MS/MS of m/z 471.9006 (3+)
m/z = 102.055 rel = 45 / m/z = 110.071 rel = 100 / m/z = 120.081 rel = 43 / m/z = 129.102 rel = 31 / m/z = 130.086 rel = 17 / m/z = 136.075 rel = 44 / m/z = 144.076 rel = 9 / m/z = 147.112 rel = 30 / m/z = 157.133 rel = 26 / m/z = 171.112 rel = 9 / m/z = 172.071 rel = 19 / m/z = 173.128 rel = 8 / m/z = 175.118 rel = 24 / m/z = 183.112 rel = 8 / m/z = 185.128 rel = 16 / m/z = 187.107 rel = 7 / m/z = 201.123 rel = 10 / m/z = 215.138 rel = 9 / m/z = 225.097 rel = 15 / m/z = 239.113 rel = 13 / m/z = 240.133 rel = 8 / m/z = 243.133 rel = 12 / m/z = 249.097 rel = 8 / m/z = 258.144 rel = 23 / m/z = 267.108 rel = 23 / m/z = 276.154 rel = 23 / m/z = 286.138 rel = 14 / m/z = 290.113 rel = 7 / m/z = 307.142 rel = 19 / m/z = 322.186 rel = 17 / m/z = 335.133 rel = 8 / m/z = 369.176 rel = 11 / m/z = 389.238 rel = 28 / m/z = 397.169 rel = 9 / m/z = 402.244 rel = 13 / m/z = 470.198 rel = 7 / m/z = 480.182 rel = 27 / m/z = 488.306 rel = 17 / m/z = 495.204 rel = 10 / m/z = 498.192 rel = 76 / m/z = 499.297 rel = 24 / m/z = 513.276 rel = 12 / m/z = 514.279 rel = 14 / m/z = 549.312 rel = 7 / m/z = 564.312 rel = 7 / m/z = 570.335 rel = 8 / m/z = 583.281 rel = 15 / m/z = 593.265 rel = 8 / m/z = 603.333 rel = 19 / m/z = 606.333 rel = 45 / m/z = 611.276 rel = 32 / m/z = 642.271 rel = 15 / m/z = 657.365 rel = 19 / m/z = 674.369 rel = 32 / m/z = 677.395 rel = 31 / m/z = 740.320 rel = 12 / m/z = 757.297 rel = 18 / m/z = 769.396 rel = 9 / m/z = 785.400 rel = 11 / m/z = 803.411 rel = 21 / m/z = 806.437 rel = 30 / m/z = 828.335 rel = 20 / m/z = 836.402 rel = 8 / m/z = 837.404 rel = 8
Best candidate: HSDTGLEADVLEK, very high
Mods: none
Calculated mass: 1412.6783 Da
Cleavages seen: 9 of 12
From protein: Interferon-induced protein with tetratricopeptide repeats 1-like (LOC115590993, A0A671URK2)
Residues the ladder does not order: H1-S2, D3-G5
Annotated peaks: 102.055 = Imm-E, 110.071 = Imm-H, 129.102 = y1-H2O, 130.086 = y1-NH3, 147.112 = y1, 225.097 = b2, 258.144 = y2-H2O, 276.154 = y2, 286.138 = internal ADV, 389.238 = y3, 470.198 = a5, 480.182 = b5-H2O, 488.306 = y4, 498.192 = b5, 583.281 = a6, 593.265 = b6-H2O, 603.333 = y5, 611.276 = b6, 674.369 = y6, 740.320 = b7, 785.400 = y7-H2O, 803.411 = y7
Probable co-eluting peptide: NGYGFINR, charge 2, m/z 470.74; its peaks: 172.071 = b2, 175.118 = y1, 335.133 = b3, 402.244 = y3, 549.312 = y4, 606.333 = y5, 769.396 = y6

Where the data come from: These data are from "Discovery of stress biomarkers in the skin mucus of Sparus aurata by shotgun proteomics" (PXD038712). Material from Sparus aurata was analysed. Experimental condition: material: skin mucus; treatment: hypoxia. Cleavage enzyme: trypsin. Instrument: Q Exactive.